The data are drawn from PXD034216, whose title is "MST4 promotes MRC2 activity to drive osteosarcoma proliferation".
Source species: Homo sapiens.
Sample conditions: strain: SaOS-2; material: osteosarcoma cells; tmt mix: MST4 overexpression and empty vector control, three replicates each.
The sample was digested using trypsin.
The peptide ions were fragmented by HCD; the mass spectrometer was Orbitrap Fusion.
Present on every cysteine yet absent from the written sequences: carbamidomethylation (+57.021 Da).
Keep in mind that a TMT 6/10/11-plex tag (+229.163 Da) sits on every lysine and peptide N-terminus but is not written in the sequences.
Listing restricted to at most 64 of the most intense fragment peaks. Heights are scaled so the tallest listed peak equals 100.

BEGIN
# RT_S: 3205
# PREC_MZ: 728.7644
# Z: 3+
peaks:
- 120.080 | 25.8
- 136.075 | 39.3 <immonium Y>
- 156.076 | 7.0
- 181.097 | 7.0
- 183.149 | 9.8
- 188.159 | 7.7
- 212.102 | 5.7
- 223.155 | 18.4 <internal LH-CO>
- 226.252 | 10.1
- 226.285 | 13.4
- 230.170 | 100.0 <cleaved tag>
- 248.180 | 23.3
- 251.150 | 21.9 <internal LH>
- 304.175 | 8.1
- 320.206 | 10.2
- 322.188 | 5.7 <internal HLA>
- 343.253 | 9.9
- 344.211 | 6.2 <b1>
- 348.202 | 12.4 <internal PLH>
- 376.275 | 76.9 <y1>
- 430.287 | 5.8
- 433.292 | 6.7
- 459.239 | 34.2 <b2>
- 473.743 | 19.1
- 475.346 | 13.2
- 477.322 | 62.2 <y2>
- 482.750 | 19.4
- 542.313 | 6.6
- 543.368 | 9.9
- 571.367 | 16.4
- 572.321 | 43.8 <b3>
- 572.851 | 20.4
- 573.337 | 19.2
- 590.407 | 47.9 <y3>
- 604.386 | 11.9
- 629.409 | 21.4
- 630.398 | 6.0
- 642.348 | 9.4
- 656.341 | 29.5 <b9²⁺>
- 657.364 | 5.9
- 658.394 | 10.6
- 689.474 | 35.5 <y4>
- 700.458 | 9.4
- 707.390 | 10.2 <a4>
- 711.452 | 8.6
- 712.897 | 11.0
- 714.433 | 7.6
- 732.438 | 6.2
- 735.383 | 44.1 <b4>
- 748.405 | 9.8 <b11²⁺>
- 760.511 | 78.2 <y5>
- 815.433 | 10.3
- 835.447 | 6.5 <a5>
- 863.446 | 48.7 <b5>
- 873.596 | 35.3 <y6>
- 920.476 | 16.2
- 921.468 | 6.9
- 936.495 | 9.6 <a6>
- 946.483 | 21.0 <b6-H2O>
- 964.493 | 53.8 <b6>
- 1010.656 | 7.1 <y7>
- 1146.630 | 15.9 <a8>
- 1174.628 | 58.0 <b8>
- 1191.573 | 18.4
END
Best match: NDLYQTPLHLAVITK (almost certain, 99%)
Modified residues: only the fixed ones | Monoisotopic mass: 2183.2720 Da | Share of listed intensity explained: 68% | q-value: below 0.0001 | Protein match: Nuclear factor NF-kappa-B p105 subunit (NFKB1, P19838) | Location: 579-593 | Order taken from the database: P7-L8